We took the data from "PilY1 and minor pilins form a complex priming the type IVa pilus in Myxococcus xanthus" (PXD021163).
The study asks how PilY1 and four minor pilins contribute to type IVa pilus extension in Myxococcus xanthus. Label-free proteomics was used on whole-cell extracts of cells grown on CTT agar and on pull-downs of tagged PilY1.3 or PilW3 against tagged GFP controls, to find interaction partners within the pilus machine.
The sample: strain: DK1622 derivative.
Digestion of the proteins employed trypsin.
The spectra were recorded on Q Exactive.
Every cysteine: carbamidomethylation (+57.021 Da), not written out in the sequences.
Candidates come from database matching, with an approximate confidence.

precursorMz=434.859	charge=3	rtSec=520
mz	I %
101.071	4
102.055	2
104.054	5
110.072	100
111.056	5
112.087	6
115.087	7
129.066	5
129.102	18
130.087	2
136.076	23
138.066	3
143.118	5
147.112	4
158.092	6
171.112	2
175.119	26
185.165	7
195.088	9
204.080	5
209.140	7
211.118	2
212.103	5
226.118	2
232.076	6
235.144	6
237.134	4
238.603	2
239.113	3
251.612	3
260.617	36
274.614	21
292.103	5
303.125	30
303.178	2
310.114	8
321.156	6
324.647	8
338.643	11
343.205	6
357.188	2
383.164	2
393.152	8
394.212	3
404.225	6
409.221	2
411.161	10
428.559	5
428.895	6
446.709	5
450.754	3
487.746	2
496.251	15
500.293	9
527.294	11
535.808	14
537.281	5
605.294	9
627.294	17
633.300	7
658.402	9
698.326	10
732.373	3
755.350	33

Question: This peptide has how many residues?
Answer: Residues: 12.

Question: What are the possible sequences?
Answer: HGDTHGAMSAYR
Conf.: 99%
Alternative assignments: none found

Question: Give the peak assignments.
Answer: 110.072 (imm(H)), 755.350 (y7), 303.125 (b6++), 175.119 (y1), 136.076 (imm(Y)), 274.614 (b5++), 627.294 (y5), 496.251 (y4), 338.643 (b7++), 698.326 (y6), 411.161 (b4), 195.088 (b2), 393.152 (b4-H2O), 310.114 (b3), 112.087 (imm(R-NH3)), 158.092 (y1-NH3), 321.156 (y2-NH3), 292.103 (b3-H2O), 446.709 (y8++), 129.066 (int. GA), 104.054 (imm(M)), 101.071 (int. GA-CO), 239.113 (int. TH), 409.221 (y3), 211.118 (int. TH-CO)

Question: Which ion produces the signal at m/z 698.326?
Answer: Identity of m/z 698.326: y6 - the last 6 residues (AMSAYR), charge 1+.

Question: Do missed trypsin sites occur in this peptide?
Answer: There are none.